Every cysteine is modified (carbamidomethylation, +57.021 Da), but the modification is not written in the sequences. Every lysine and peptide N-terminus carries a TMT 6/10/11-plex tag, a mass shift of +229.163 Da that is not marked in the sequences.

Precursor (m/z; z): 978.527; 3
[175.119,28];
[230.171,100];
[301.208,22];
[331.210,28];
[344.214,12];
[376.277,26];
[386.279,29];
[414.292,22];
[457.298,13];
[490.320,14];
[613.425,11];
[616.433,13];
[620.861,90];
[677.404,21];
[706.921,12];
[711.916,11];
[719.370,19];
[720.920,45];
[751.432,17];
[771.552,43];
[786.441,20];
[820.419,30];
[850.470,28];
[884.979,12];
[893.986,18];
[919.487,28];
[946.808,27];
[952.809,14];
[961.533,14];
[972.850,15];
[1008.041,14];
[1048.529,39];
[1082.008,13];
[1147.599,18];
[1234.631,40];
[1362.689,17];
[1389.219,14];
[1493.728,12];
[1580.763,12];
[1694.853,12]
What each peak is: y1 +R = 175.12, y3 +GV = 331.21, y7 = 719.37, y8 +T = 820.42, y9 +V = 919.49, y10 +E = 1048.53, y11 +V = 1147.60, y12 +S = 1234.63, y13 +Q = 1362.69, y14 +M = 1493.73, y15 +S = 1580.76, y20(2+) = 1082.01, b1 +A = 301.21, b2 +L = 414.29, b3 +K = 771.55, b3(2+) = 386.28, b7(2+) = 620.86, b8(2+) +L = 677.40, b9(2+) +S = 720.92, b10(2+) +M = 786.44, b11(2+) +Q = 850.47, b12(2+) +S = 893.99, b14(2+) +VE = 1008.04, b9-H2O(2+) = 711.92, b12-H2O(2+) = 884.98, p-NH3(3+) = 972.85, cleaved tag = 230.17
Potential peptides:
1) ALKPPCDLSMQSVEVTGTTEGVR [almost certain]
Calculated monoisotopic mass: 2932.5404 Da
Backbone bonds with an ion: 15 of 22
Source protein: Long-chain-fatty-acid--CoA ligase 1 (Acsl1, P18163)
Protein positions: 50-72
Protein's organism: Rattus norvegicus
Order not fixed by the main ion series: P4-D7, G17-E20, G21-V22

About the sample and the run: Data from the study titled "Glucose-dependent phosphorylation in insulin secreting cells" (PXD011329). Sample origin: Rattus norvegicus. Sample details: strain: INS-1E; material: cell lysate; medium: Krebs-Ringer bicarbonate HEPES buffer; extract: TiO2 phosphopeptide-enriched; multiplexed conditions: high glucose 16.7 mM and low glucose 2.5 mM at 5, 30 and 60 min. Protease for the digest: trypsin. Instrument: LTQ Orbitrap Elite.